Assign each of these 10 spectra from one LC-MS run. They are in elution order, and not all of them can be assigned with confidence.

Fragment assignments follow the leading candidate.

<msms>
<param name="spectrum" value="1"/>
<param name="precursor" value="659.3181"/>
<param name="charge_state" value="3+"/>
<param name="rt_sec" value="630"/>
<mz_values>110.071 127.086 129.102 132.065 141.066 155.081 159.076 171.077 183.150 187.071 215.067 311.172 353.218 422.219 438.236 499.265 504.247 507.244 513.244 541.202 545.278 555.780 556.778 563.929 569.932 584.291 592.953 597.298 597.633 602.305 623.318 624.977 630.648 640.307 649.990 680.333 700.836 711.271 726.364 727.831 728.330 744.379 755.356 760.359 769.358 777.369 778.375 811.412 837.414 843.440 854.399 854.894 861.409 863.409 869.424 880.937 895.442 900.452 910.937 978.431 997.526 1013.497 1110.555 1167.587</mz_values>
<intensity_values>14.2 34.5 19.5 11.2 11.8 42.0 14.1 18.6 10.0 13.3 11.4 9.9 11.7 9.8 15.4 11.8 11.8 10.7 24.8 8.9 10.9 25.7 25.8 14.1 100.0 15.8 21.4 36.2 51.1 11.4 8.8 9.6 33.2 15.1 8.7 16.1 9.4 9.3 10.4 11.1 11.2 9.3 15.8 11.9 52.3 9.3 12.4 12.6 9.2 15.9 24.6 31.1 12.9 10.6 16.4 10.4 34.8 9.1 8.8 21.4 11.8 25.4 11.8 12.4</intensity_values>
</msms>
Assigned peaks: 843.440 = y8, 422.219 = y8++, 900.452 = y9 +G, 1013.497 = y10 +P(ox), 1110.555 = y11 +P, 555.780 = y11++, 584.291 = y12++ +G, 726.364 = y15++ +GVQ, 895.442 = y19++, 597.298 = y19+++, 187.071 = b2 +GE, 159.076 = a2, 597.633 = y19+++ isotope
Interpretation: GEP(ox)GPAGVQGPP(ox)GPAGEEGKR
Confidence: long shot
Other possibilities: n/a
Measured neutral mass: 1974.932 Da

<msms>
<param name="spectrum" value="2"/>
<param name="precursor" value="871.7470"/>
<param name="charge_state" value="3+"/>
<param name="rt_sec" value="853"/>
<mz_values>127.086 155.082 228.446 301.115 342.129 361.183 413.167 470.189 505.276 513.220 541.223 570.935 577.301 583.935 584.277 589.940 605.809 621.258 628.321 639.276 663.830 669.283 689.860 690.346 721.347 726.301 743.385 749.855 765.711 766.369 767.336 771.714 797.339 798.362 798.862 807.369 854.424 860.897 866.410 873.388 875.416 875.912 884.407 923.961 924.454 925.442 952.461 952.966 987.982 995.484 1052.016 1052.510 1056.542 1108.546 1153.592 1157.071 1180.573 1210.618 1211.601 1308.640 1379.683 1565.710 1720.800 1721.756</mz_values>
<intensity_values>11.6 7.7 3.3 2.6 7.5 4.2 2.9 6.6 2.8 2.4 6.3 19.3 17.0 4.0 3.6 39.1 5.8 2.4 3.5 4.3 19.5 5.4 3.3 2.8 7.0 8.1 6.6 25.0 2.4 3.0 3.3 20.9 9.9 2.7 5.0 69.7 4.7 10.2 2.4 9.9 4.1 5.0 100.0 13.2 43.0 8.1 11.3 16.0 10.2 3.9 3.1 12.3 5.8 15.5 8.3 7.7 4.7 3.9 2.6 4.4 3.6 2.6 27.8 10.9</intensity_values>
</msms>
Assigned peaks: 361.183 = y3 +GER, 1056.542 = y10, 1153.592 = y11 +P, 577.301 = y11++, 1210.618 = y12 +G, 605.809 = y12++, 689.860 = y14++ +PA, 875.416 = y19++, 923.961 = y20++ +P, 952.461 = y21++ +G, 987.982 = y22++ +A, 1052.016 = y24++ +GA, 1108.546 = y25++ +P(ox), 1157.071 = y26++ +P, 301.115 = b4, 639.276 = b8, 767.336 = b10 +AG, 866.410 = y19-H2O++, 621.258 = b8-H2O, 875.912 = y19++ isotope, 952.966 = y21++ isotope
Interpretation: GEGGPP(ox)GAAGPP(ox)GGSGPAGPP(ox)GP(ox)QGVKGER
Confidence: long shot
Other possibilities: n/a
Measured neutral mass: 2612.219 Da

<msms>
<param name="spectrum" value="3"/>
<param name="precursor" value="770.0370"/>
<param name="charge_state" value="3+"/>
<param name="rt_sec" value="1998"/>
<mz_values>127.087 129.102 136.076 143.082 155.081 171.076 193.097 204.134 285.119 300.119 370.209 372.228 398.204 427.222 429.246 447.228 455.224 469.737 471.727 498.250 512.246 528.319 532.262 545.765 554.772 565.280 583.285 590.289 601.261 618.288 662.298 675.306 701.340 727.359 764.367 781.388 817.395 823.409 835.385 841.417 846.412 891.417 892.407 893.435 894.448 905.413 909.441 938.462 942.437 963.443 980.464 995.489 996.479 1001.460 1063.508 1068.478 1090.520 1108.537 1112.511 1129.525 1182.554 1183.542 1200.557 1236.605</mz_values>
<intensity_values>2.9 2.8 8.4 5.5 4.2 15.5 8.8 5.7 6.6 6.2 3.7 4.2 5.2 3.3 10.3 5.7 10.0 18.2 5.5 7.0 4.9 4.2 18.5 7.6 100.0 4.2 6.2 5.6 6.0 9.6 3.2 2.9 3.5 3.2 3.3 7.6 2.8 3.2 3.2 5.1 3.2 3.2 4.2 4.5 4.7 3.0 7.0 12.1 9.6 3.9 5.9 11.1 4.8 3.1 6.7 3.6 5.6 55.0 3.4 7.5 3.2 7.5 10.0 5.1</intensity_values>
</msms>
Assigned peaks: none
Interpretation: no peptide assigned
Measured neutral mass: 2307.089 Da

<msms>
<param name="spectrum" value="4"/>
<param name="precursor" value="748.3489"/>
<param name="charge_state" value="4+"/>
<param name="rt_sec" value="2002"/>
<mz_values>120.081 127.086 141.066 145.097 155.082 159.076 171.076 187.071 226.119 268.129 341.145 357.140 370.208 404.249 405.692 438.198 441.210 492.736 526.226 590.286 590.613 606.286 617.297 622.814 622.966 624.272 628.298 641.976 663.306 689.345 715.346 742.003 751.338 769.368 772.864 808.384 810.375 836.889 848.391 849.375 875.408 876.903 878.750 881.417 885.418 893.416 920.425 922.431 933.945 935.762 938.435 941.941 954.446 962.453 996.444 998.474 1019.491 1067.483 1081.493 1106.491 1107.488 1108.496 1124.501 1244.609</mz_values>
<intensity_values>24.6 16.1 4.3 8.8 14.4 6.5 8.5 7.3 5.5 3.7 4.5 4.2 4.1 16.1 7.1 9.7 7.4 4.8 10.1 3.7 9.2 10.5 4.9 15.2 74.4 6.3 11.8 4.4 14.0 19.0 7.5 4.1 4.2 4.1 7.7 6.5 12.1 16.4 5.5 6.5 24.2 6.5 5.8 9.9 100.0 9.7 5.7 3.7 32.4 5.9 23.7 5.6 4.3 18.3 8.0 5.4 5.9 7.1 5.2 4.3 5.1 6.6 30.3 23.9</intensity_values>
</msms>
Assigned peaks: 404.249 = y4, 689.345 = y7 +P(ox)GD, 875.408 = y9 +GE, 1244.609 = y13, 622.814 = y13++, 715.346 = y15++ +GQ, 772.864 = y16++ +D, 808.384 = y17++ +A, 836.889 = y18++ +G, 885.418 = y19++ +P, 590.613 = y19+++, 933.945 = y20++ +P, 622.966 = y20+++, 962.453 = y21++ +G, 641.976 = y21+++, 878.750 = y29+++, 187.071 = b2 +GE, 357.140 = b4 +P(ox)G, 624.272 = b7 +PP(ox)G, 849.375 = b10 +PAG, 996.444 = b11 +F, 1067.483 = b12 +A, 1124.501 = b13 +G, 876.903 = y19-NH3++, 1106.491 = b13-H2O, 159.076 = a2, 127.086 = GP-CO internal, 155.082 = GP internal, 171.076 = P(ox)G internal, 226.119 = GPA internal, 268.129 = P(ox)GP internal, 341.145 = PGAD internal, 370.208 = P(ox)GAK internal, 438.198 = P(ox)GPP(ox)G internal, 526.226 = PGADGQ internal, 120.081 = F immonium, 1107.488 = b13-H2O isotope, 1108.496 = b13-H2O 2nd isotope
Interpretation: GEP(ox)GPP(ox)GPAGFAGPPGADGQP(ox)GAKGEP(ox)GDTGVK
Confidence: toss-up
Other possibilities: GEPGPP(ox)GP(ox)AGFAGPPGADGQP(ox)GAKGEP(ox)GDTGVK [long shot]
Measured neutral mass: 2989.366 Da

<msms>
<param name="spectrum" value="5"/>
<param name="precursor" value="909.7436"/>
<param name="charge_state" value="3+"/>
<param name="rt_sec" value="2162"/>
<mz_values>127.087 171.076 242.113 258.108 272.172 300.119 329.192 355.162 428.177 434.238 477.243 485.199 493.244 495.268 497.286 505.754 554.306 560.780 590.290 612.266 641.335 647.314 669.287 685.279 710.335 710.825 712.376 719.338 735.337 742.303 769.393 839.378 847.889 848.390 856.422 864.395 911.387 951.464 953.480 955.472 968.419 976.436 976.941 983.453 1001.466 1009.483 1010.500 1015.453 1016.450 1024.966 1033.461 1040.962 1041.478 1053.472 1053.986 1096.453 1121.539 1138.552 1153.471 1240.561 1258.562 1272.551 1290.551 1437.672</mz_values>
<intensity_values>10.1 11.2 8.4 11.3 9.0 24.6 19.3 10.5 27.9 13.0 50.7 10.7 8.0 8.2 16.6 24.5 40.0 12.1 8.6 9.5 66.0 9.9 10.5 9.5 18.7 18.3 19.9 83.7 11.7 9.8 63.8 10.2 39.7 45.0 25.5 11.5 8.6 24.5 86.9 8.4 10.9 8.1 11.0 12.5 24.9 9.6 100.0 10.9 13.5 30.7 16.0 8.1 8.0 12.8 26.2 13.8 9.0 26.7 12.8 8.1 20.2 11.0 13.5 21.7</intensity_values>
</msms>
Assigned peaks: none
Interpretation: none found
Measured neutral mass: 2726.209 Da

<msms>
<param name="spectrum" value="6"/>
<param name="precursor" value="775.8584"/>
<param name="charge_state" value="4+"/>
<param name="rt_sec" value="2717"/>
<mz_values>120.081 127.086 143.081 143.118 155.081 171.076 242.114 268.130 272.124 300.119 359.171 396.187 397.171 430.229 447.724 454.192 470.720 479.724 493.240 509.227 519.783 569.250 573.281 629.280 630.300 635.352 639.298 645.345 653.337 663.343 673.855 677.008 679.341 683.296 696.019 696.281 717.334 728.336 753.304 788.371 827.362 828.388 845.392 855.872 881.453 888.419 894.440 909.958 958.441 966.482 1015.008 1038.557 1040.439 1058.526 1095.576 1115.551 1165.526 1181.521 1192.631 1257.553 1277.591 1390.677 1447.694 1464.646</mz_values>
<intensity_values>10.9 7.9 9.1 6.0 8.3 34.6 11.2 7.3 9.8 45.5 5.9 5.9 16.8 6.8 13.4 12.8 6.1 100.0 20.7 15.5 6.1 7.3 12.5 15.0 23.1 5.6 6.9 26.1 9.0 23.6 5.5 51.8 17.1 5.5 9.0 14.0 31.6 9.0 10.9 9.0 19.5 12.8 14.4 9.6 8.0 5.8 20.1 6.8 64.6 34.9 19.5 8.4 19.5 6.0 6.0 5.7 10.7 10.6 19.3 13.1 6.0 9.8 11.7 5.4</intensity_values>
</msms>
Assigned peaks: 573.281 = y5, 630.300 = y6 +G, 717.334 = y7 +S, 359.171 = y7++, 788.371 = y8 +A, 845.392 = y9 +G, 958.441 = y10 +P(ox), 479.724 = y10++, 1257.553 = y13 +P(ox)GE, 629.280 = y13++, 827.362 = y17++, 855.872 = y18++ +G, 663.343 = b8, 1058.526 = b12, 1115.551 = b13 +G, 1390.677 = b15 +FQ, 1447.694 = b16 +G, 653.337 = y7-CH4SO, 894.440 = y10-CH4SO, 447.724 = y10-CH4SO++, 470.720 = y10-H2O++, 143.118 = a2, 635.352 = a8, 127.086 = GP-CO internal, 143.081 = P(ox)G-CO internal, 155.081 = GP internal, 171.076 = P(ox)G internal, 242.114 = GAP(ox) internal, 268.130 = P(ox)GP internal, 300.119 = P(ox)GE internal, 396.187 = P(ox)GPQ internal, 397.171 = PP(ox)GE internal, 493.240 = P(ox)GPPGA internal, 120.081 = F immonium
Interpretation: GLP(ox)GPPGAP(ox)GPQGFQGPP(ox)GEP(ox)GEP(ox)GASGPM(ox)GPR
Confidence: long shot
Other possibilities: GLPGPP(ox)GAP(ox)GPQGFQGPP(ox)GEP(ox)GEP(ox)GASGPM(ox)GPR [long shot]; GLP(ox)GPPGAP(ox)GPQGFQGPP(ox)GEP(ox)GEP(ox)GASGP(ox)MGPR [long shot]; GLP(ox)GPPGAP(ox)GPQGFQGPP(ox)GEP(ox)GEP(ox)GASGPMGP(ox)R [long shot]
Measured neutral mass: 3099.404 Da

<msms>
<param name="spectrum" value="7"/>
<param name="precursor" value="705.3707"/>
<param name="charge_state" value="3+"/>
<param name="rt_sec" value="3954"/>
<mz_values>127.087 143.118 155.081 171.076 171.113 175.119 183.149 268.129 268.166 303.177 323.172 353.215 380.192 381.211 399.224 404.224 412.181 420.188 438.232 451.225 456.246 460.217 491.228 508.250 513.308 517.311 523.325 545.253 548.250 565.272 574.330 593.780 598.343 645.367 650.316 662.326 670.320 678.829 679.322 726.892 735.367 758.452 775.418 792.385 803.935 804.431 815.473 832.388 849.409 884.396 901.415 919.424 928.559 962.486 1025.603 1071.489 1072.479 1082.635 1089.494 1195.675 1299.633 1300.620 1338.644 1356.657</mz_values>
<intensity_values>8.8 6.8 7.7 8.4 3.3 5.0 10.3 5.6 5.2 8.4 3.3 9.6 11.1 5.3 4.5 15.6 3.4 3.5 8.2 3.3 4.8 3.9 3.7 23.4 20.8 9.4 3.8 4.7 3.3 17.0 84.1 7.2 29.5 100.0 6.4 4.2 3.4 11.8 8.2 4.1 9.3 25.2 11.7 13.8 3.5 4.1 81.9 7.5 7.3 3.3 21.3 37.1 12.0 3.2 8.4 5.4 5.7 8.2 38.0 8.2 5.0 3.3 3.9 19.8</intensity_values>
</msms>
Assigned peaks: 175.119 = y1 +R, 303.177 = y3 +GA, 404.224 = y4 +T, 517.311 = y5 +L, 574.330 = y6 +G, 645.367 = y7 +A, 758.452 = y8 +I, 815.473 = y9 +G, 928.559 = y10 +L, 1025.603 = y11 +P, 513.308 = y11++, 1082.635 = y12 +G, 1195.675 = y13 +P(ox), 598.343 = y13++, 726.892 = y16++ +P(ox)GS, 775.418 = y17++ +P, 803.935 = y18++ +G, 155.081 = b2 +GP, 380.192 = b5 +PGA, 508.250 = b6 +Q, 565.272 = b7 +G, 662.326 = b8 +P, 832.388 = b10 +P(ox)G, 919.424 = b11 +S, 1089.494 = b13 +P(ox)G, 1299.633 = b15 +PL, 1356.657 = b16 +G, 491.228 = b6-NH3, 548.250 = b7-NH3, 901.415 = b11-H2O, 1071.489 = b13-H2O, 1072.479 = b13-NH3, 1338.644 = b16-H2O, 127.087 = a2, 143.118 = LG-CO internal, 171.076 = P(ox)G internal, 171.113 = LG internal, 268.129 = GPP(ox) internal, 268.166 = GPL internal, 323.172 = PPGA internal, 381.211 = P(ox)GPL internal, 438.232 = P(ox)GPLG internal, 804.431 = y18++ isotope
Interpretation: GPPGAQGPP(ox)GSP(ox)GPLGIAGLTGAR
Confidence: likely
Other possibilities: PGPGAQGPP(ox)GSP(ox)GPLGIAGLTGAR [long shot]
Measured neutral mass: 2113.090 Da

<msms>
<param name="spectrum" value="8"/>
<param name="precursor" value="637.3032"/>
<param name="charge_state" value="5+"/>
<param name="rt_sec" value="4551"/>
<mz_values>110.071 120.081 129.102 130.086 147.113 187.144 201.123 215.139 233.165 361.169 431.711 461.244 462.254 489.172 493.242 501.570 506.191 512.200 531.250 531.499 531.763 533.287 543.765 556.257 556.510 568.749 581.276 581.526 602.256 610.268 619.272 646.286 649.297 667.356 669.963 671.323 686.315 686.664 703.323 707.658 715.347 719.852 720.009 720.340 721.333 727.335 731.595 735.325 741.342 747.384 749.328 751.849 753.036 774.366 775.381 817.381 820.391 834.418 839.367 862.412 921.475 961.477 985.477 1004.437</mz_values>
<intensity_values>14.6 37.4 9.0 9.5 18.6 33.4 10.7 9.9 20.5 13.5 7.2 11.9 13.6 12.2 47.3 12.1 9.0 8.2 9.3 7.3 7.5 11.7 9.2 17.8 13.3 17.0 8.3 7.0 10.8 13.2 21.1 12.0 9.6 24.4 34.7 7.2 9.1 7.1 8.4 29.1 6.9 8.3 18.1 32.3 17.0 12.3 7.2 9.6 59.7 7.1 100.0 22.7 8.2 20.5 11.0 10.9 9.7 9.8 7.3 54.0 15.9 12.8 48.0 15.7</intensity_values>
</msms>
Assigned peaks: 147.113 = y1 +K, 462.254 = y4 +SLD, 533.287 = y5 +A, 817.381 = y7 +M(ox)H, 985.477 = y9 +PA, 493.242 = y9++, 543.765 = y10++ +T, 703.323 = y13++ +GDF, 751.849 = y14++ +P, 501.570 = y14+++, 646.286 = y17+++ +C(cam)HH, 1004.437 = y18++ +A, 669.963 = y18+++, 707.658 = y19+++ +L, 741.342 = y20+++ +T, 774.366 = y21+++ +V, 749.328 = b6, 862.412 = b7 +L, 431.711 = b7++, 961.477 = b8 +V, 531.763 = b9++ +T, 129.102 = y1-H2O, 130.086 = y1-NH3, 921.475 = y9-CH4SO, 461.244 = y9-CH4SO++, 671.323 = y13-CH4SO++, 719.852 = y14-CH4SO++, 233.165 = a2, 721.333 = a6, 834.418 = a7, 187.144 = TL-CO internal, 201.123 = LS internal, 215.139 = TL internal, 489.172 = LSHC(triox) internal, 506.191 = AC(cam)HH internal, 110.071 = H immonium, 120.081 = F immonium
Interpretation: FLSHC(triox)LLVTLAC(cam)HHPGDFTPAM(ox)HASLDK
Confidence: likely
Other possibilities: FLSHC(triox)LLVTLAC(cam)HHPGDFTP(ox)AMHASLDK [long shot]
Measured neutral mass: 3181.480 Da

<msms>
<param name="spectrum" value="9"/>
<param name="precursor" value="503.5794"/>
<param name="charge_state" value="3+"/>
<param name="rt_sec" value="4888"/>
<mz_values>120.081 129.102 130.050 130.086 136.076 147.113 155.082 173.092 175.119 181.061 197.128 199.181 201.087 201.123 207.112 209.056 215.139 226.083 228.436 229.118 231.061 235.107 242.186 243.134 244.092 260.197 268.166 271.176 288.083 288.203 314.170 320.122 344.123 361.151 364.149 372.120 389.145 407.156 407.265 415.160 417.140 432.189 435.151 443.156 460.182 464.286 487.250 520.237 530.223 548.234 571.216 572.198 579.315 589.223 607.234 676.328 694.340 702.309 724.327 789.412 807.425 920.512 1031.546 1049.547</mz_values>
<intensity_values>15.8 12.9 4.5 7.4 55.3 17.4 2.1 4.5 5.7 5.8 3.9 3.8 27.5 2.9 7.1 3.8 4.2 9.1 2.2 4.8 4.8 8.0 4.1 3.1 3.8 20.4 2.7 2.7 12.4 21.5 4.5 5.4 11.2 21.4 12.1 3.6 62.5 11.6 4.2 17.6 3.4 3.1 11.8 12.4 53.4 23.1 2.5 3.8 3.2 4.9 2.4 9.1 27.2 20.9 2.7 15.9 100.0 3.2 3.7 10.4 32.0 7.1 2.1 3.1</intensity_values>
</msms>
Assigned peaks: 147.113 = y1 +K, 260.197 = y2 +L, 407.265 = y3 +F, 464.286 = y4 +G, 579.315 = y5 +D, 694.340 = y6 +D, 807.425 = y7 +L, 920.512 = y8 +L, 1031.546 = y9 +E(-h2o), 244.092 = b2 +EN, 407.156 = b3 +Y, 589.223 = b5 +AE(-h2o), 702.309 = b6 +L, 129.102 = y1-H2O, 130.086 = y1-NH3, 242.186 = y2-H2O, 676.328 = y6-H2O, 789.412 = y7-H2O, 226.083 = b2-H2O, 389.145 = b3-H2O, 460.182 = b4-H2O, 571.216 = b5-H2O, 572.198 = b5-NH3, 201.123 = LD-CO internal, 207.112 = YA-CO internal, 229.118 = LD internal, 231.061 = DD internal, 235.107 = YA internal, 288.083 = DDG internal, 320.122 = DGF internal, 435.151 = DDGF internal, 120.081 = F immonium, 136.076 = Y immonium
Interpretation: ENYAE(-h2o)LLDDGFLK
Confidence: very likely
Other possibilities: n/a
Elemental formula: C69H101N15O23 | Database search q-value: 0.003 | Measured neutral mass: 1507.716 Da

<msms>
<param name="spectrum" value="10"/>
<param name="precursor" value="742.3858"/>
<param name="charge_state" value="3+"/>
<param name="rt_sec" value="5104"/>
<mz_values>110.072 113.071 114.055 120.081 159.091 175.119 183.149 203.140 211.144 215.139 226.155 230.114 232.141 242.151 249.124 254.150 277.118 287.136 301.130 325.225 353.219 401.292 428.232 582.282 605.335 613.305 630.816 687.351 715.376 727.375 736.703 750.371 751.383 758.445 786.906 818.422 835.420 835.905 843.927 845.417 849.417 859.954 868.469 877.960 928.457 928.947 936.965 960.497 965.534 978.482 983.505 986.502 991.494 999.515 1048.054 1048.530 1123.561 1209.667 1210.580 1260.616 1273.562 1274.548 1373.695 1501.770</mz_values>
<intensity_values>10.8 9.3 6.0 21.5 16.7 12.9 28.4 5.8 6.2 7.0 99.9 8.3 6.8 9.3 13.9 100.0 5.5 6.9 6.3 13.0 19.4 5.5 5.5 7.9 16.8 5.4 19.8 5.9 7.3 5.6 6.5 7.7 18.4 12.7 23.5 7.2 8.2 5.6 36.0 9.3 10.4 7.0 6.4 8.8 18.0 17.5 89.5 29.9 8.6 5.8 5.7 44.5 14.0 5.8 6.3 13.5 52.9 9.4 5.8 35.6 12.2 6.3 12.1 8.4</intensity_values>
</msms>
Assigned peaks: 175.119 = y1 +R, 401.292 = y3 +II, 758.445 = y6 +EVE, 960.497 = y8 +SD, 1123.561 = y9 +Y, 1260.616 = y10 +H, 630.816 = y10++, 1373.695 = y11 +L, 687.351 = y11++, 1501.770 = y13 +GA, 751.383 = y13++, 786.906 = y14++ +A, 843.927 = y15++ +N, 936.965 = y16++ +W, 986.502 = y17++ +V, 254.150 = b2 +(+26)-NL, 353.219 = b3 +V, 965.534 = b9, 428.232 = y7-H2O++, 928.457 = y16-NH3++, 835.420 = b8-NH3, 113.071 = a1, 226.155 = a2, 325.225 = a3, 736.703 = precursor-NH3+++, 242.151 = GAL internal, 301.130 = WN internal, 110.072 = H immonium, 159.091 = W immonium
Interpretation: (+26)-NLVWNAGALHYSDEVEIIR
Confidence: likely
Other possibilities: n/a
Measured neutral mass: 2224.136 Da

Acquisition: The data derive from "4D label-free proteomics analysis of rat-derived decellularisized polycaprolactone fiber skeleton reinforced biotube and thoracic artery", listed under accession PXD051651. The biological material was derived from Rattus norvegicus. The study profiles the proteins in two decellularized rat-derived scaffolds to judge their capacity to induce vascular regeneration as vascular grafts. It compares a decellularized polycaprolactone fiber skeleton reinforced biotube with decellularized thoracic artery using label-free proteomics. For digestion, trypsin was used. The instrument was Orbitrap Fusion, and the fragmentation method was HCD.